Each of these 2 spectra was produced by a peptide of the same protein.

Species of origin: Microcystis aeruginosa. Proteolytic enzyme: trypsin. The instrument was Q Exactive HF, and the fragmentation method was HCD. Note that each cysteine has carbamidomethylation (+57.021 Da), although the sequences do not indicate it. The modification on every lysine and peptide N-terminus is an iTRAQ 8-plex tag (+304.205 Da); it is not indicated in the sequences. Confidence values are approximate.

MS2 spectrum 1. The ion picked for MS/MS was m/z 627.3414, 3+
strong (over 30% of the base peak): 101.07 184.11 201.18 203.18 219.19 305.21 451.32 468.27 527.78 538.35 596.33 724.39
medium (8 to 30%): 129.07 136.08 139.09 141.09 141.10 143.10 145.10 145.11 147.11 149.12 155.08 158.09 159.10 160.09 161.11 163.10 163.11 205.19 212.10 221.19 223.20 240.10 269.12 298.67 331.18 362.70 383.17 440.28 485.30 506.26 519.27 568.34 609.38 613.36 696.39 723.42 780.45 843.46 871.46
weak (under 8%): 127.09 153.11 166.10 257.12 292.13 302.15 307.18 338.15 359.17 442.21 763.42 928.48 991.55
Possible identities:
#1 YQQFGTAGNASK, 0.99
Annotated peaks: imm(Q) = 101.07, imm(Y) = 136.08, cleaved tag = 305.21, a1 = 440.28, y1 = 451.32, b1 = 468.27, y2 = 538.35, a2 = 568.34, b2 = 596.33, y3 = 609.38, a3 = 696.39, b3 = 724.39, y5-NH3 = 763.42, y5 = 780.45, a4 = 843.46, b4 = 871.46, b5 = 928.48, y8-H2O = 991.55

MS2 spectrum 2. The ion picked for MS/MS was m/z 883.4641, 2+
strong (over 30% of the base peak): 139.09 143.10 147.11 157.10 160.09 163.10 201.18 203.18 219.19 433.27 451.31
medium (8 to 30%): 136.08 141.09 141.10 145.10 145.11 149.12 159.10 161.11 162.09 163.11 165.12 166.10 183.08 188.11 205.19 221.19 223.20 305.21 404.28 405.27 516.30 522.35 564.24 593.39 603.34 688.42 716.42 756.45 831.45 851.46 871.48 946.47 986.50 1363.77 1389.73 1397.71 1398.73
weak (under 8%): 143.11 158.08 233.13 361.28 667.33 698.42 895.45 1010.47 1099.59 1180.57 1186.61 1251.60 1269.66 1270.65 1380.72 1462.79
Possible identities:
#1 QM(+15.99)SLDDYAAK, 0.99
Annotated peaks: imm(Y) = 136.08, cleaved tag = 305.21, a1 = 405.27, b1 = 433.27, y1 = 451.31, b2-CH4SO = 516.30, y2 = 522.35, y3 = 593.39, b3-CH4SO = 603.34, b3 = 667.33, b4-CH4SO = 716.42, y4 = 756.45, b5-CH4SO = 831.45, prec-CH4SO 2+ = 851.46, y5 = 871.48, b5 = 895.45, b6-CH4SO = 946.47, y6 = 986.50, b6 = 1010.47, y7 = 1099.59, b8-CH4SO = 1180.57, y8 = 1186.61, b9-CH4SO = 1251.60

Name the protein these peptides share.
Fructose-1,6-bisphosphate aldolase (fbaA, B0JLP5).

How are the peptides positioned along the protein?
YQQFGTAGNASK (320-331), QMSLDDYAAK (334-343).

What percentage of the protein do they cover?
Residues covered: 22; residues in the protein: 359; coverage: 6%.